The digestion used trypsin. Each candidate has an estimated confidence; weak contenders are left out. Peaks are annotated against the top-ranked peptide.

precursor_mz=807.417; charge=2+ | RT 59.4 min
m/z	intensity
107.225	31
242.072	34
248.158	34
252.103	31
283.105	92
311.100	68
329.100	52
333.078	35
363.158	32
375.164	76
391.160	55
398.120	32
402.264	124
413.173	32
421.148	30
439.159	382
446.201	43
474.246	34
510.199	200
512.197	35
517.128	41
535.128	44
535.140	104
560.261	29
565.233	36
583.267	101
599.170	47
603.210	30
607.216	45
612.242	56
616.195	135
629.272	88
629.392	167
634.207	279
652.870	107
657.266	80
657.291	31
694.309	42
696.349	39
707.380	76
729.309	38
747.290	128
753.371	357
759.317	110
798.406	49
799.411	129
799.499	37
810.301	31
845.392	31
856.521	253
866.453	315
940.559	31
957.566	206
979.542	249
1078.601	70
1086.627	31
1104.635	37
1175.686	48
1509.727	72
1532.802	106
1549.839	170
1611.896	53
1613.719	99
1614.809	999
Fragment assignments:
b3-64	375.16
y4	402.26
b3-18	421.15
b3	439.16
b4-64	446.20
b4	510.20
a5	629.27
y7	629.39
b5	657.27
p-18^2	798.41
y9	799.50
y10	856.52
y11	957.57
y12-18	1086.63
y12	1104.64
Peptide: M[Oxidation]YQAFTGGLGGIALAK, 0.90
PTMs: oxidation on M1
Monoisotopic mass: 1612.8283 Da
Explained intensity: 27%
Cleavages seen: 7 of 15
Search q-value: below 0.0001
Measured neutral mass: 1612.819 Da
Further peaks fit a co-eluting peptide: DSGC[Carbamidomethyl]DVIIGLYEGSK, charge 2, m/z 806.87; its peaks: b5 535.14, y5 583.27, b6 634.21, y6 696.35, b7 747.29, y7 753.37, y8 866.45, y9 979.54, y10 1078.60